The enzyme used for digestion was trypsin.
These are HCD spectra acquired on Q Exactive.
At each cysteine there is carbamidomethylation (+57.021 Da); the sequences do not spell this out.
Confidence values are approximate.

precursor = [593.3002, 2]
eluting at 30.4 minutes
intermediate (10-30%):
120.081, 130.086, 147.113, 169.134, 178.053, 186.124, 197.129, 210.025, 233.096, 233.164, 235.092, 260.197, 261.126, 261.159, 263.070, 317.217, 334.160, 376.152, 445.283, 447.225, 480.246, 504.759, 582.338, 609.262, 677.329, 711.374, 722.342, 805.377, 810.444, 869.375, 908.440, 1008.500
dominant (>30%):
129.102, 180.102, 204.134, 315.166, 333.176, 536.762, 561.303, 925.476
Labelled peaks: 129.10 (y1-H2O), 130.09 (y1-NH3), 147.11 (y1), 186.12 (y2-H2O), 197.13 (b2-CH4SO), 204.13 (y2), 261.13 (b2), 317.22 (y3), 376.15 (b3), 445.28 (y4), 504.76 (y9-CH4SO^2), 536.76 (y9^2), 561.30 (p-CH4SO^2), 582.34 (y5), 711.37 (y6), 805.38 (b7-CH4SO), 810.44 (y7), 869.38 (b7), 908.44 (y8-NH3), 925.48 (y8)
Assignment: LM[Oxidation]DVEHQIGK
Est. probability: 0.99
Formula: C50H84N14O17S
Calculated monoisotopic mass: 1184.5860 Da
Precursor mass error: -0.1 ppm
Explained intensity: 55%
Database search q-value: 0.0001
Observed mass: 1184.586 Da
Order not fixed by the main ion series: none